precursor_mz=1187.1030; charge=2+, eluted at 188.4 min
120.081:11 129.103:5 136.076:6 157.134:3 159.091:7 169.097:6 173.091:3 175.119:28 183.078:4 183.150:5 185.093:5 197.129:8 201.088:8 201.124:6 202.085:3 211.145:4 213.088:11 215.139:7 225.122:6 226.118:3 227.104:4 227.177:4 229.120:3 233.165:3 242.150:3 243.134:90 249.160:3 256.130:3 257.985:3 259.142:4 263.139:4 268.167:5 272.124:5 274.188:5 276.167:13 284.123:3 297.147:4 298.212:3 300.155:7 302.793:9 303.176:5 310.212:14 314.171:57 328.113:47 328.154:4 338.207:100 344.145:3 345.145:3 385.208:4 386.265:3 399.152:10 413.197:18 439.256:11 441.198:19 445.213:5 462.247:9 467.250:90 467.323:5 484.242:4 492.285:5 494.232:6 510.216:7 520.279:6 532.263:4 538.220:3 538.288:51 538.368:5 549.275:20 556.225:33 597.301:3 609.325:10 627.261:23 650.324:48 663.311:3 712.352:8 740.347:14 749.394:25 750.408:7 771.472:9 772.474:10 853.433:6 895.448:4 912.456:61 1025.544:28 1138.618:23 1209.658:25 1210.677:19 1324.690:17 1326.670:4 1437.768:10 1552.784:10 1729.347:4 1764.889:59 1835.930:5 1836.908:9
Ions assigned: y1+ +R = 175.119, y2+ +T = 276.167, y3+ +W = 462.247, y4+ +S = 549.275, y5+ +T = 650.324, y6+ +V = 749.394, y7+ +Y = 912.456, y8+ +I = 1025.544, y9+ +L = 1138.618, y10+ +A = 1209.658, y11+ +D = 1324.690, y12+ +I = 1437.768, y13+ +D = 1552.784, y15+ +PD = 1764.889, y16+ +A = 1835.930, b2+ +[Gln->pyro-Glu]-QI = 225.122, b3+ +L = 338.207, b4+ +E = 467.250, b5+ +A = 538.288, b6+ +A = 609.325, y2-NH3+ = 259.142, b5-H2O+ = 520.279, a2+ = 197.129, a3+ = 310.212, a4+ = 439.256, int. AP = 169.097, int. EA-CO = 173.091, int. EA-H2O = 183.078, int. PD-CO = 185.093, int. EA = 201.088, int. VT = 201.124, int. PD = 213.088, int. LE-CO = 215.139, int. IL = 227.177, int. DI = 229.120, int. LE = 243.134, int. YV = 263.139, int. EAA = 272.124, int. APD = 284.123, int. ALI = 298.212, int. IDA = 300.155, int. LEA = 314.171, int. PDD = 328.113, int. DDI = 344.145, int. LEAA = 385.208, int. APDD = 399.152, int. PDDI = 441.198, int. PDDID = 556.225, int. PDDIDA = 627.261, immonium Y = 136.076, immonium W = 159.091
Matches:
#1 [Gln->pyro-Glu]-QILEAAPDDIDALIYVTSWTR (prob. 99%)
Error: +0.6 ppm
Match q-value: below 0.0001
From protein: Exported protein (PMI2504, B4EWX2)
Position in protein: 127-147
Observed mass: 2372.191 Da

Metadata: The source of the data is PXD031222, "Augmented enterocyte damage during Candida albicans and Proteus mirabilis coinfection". Organisms in this study: Candida albicans and Proteus mirabilis HI4320. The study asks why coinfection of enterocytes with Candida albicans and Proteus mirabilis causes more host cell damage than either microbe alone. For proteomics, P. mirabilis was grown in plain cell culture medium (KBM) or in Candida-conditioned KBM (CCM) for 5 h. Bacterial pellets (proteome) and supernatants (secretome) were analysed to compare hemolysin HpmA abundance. Recorded for this sample: strain: HI4320; medium: KBM cell culture medium; treatment: none (unconditioned medium); time: 5 h. Enzymatic digestion was performed using trypsin. Source instrument: Q Exactive HF.